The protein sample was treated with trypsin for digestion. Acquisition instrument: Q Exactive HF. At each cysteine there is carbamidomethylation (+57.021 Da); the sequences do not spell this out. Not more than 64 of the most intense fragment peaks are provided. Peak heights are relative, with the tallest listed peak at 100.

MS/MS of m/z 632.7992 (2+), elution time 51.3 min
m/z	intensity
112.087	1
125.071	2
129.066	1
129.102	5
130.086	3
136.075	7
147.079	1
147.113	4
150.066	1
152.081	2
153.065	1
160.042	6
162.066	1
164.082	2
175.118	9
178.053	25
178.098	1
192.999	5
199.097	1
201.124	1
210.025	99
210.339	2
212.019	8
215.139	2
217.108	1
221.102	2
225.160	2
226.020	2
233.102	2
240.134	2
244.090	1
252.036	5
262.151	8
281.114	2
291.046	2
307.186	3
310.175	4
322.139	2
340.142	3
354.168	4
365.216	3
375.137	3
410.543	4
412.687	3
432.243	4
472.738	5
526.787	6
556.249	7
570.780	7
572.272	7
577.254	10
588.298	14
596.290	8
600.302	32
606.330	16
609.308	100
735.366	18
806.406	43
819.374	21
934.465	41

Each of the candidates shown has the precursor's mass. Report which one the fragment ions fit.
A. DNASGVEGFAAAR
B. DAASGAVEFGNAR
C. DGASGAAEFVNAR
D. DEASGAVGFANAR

C, peptide DGASGAAEFVNAR. Number of matched b and y ions: 1 for A, 2 for B, 6 for C and 1 for D.

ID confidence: firm, 98%
Labelled peaks:
175.118: y1
606.330: y5
735.366: y6
806.406: y7
934.465: y9
244.090: b3
112.087: immonium R-17